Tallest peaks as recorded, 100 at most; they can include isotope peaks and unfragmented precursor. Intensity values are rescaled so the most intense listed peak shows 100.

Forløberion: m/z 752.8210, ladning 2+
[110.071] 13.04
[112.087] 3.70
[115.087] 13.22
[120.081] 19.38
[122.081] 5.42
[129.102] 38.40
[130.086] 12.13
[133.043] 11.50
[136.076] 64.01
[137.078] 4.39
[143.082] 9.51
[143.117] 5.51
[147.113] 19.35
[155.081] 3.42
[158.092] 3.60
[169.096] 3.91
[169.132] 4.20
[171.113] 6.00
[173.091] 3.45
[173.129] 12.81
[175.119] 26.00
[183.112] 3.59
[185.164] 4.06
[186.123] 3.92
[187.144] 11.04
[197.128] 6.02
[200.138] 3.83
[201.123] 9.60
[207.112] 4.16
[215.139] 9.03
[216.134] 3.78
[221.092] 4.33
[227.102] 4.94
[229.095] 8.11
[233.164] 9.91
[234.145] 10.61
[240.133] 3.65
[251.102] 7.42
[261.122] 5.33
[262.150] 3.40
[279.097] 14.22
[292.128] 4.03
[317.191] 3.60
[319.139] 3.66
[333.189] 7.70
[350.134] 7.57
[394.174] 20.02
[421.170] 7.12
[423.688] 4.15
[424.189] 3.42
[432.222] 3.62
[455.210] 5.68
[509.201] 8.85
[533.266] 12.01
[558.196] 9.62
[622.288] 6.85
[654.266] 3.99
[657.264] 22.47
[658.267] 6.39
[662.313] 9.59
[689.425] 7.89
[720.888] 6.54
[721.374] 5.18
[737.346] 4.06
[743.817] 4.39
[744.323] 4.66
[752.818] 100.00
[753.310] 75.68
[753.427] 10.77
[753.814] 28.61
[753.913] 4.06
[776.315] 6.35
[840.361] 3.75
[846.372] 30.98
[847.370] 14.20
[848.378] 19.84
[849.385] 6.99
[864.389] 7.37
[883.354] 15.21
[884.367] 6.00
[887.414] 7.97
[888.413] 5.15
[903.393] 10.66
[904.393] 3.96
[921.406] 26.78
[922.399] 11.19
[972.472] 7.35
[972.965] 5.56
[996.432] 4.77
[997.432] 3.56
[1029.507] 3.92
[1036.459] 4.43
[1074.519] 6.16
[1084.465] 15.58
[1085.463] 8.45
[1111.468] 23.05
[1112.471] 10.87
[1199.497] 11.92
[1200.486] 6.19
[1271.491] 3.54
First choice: AAYDYGW(ox)EAEASR (more likely than not, 75%) / other (less likely, 25%)
Observed mass: 1503.627 Da
Fragment assignments: Imm-R-NH3 (112.087), a2+ (115.087), Imm-Y (136.076), Imm-Y 13C (137.078), b2+ (143.082), y1-NH3+ (158.092), y1+ (175.119), y2+ (262.150), y3+ (333.189), internal AYD (350.134), b4+ (421.170), y7-H2O++ (423.688), y7-H2O++ 13C (424.189), y5+ (533.266), y6+ (662.313), parent-H2O++ (743.817), parent-H2O++ 13C (744.323), parent++ (752.818), y7-H2O+ (846.372), y7-H2O+ 13C (847.370), y7+ (864.389), y8-H2O+ (903.393), y8-H2O+ 13C (904.393), y8+ (921.406), y9+ (1084.465), y9+ 13C (1085.463), y10+ (1199.497)

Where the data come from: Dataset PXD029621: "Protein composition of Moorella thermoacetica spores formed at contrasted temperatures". organism=Moorella thermoacetica ATCC 39073. Conditions of this sample: strain: ATCC 39073; material: spores; treatment: sporulation at 55 °C; medium: meat liver agar; extract: total spore protein extract. Proteolysis: trypsin. Instrument used: Exactive Plus. Fragmentation used: HCD.